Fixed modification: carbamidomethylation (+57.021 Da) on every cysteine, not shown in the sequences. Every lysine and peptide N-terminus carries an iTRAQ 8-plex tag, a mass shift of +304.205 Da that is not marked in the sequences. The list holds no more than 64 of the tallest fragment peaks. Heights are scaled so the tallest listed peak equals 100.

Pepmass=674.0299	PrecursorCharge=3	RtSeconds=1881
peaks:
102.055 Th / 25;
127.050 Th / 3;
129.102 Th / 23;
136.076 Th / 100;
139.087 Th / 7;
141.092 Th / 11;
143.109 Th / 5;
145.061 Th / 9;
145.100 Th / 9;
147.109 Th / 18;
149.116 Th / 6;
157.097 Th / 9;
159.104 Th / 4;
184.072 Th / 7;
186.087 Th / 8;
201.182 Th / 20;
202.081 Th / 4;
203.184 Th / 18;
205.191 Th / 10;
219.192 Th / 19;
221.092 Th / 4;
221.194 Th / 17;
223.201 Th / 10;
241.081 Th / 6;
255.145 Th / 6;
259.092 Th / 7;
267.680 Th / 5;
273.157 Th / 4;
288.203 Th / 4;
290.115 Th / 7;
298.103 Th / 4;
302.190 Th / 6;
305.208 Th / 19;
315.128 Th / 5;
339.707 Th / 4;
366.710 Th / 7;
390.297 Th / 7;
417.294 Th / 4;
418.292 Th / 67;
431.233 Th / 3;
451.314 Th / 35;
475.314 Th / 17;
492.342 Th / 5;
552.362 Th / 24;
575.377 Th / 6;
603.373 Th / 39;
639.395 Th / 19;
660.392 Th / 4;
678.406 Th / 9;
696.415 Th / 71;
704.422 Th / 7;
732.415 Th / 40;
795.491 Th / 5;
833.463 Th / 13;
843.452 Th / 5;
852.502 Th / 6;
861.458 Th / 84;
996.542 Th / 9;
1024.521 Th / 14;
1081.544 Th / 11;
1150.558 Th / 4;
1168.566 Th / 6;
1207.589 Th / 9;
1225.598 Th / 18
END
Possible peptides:
* IGQEEYGSGVGSTK	0.99
Calculated monoisotopic mass: 2019.0734 Da | Bond coverage: 13 of 13 | Protein: Interferon-induced, double-stranded RNA-activated protein kinase (EIF2AK2, A0A452EV64) | Residues: 137-150 | Neutral mass: 2019.068 Da
Explained peaks: 102.055: imm. E | 127.050: internal-GS-18 | 129.102: internal-GV-28 | 136.076: imm. Y | 145.061: internal-GS | 157.097: internal-GV | 184.072: internal-GSG-18 | 186.087: internal-GQ | 202.081: internal-GSG | 221.092: internal-YG | 241.081: internal-EE-18 | 259.092: internal-EE | 267.680: y(2)-18(2+) | 305.208: intact tag | 315.128: internal-GQE | 339.707: y(4)-18(2+) | 390.297: a(1) | 418.292: b(1) | 451.314: y(1) | 475.314: b(2) | 552.362: y(2) | 575.377: a(3) | 603.373: b(3) | 639.395: y(3) | 678.406: y(4)-18 | 696.415: y(4) | 704.422: a(4) | 732.415: b(4) | 795.491: y(5) | 833.463: a(5) | 843.452: b(5)-18 | 852.502: y(6) | 861.458: b(5) | 1024.521: b(6) | 1081.544: b(7) | 1150.558: b(8)-18 | 1168.566: b(8) | 1207.589: b(9)-18 | 1225.598: b(9)

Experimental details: Species: Capra hircus. Experimental condition: strain: Anhui white goat; material: ovary; itraq mix: prepubertal and pubertal ovaries. Digestion enzyme: trypsin. The mass spectrometer used for acquisition was Q Exactive HF.